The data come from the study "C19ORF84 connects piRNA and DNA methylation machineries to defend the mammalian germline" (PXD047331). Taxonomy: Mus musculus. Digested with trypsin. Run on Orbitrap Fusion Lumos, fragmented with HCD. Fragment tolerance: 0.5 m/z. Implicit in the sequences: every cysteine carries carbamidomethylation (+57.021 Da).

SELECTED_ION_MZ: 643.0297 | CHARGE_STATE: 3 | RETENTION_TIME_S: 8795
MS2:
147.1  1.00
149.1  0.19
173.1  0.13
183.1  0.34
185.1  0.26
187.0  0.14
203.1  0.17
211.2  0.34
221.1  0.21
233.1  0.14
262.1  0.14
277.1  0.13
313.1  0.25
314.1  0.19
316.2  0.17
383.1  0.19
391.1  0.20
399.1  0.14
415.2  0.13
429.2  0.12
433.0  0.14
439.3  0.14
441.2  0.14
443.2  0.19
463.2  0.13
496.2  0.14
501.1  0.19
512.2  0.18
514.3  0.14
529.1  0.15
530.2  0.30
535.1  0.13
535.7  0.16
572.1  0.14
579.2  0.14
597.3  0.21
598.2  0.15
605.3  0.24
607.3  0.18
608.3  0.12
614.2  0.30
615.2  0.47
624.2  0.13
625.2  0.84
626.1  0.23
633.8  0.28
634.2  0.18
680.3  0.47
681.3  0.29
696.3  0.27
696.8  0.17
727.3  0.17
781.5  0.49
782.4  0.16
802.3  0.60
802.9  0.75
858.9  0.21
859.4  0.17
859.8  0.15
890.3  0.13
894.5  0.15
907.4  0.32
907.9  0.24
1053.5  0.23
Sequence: LPLPDPLKYYLLYYR [0.99]
Formula: C97H143N19O22 | Monoisotopic mass: 1926.0655 Da | Mass error: +0.9 ppm | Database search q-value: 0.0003 | Source protein: Protein-L-isoaspartate O-methyltransferase domain-containing protein 2 (Pcmtd2, Q8BHD8) | Protein positions: 343-357 | Protein's organism: Mus musculus | Precursor neutral mass: 1926.067 Da
Peak labels: a2 183.1 | b2 211.2 | y3 501.1 | y4-NH3 597.3 | y4 614.2 | b6-H2O 615.2 | y10^2+ 696.3 | y5 727.3 | y12^2+ 802.9 | y13^2+ 858.9 | y6 890.3 | y14^2+ 907.4 | y7 1053.5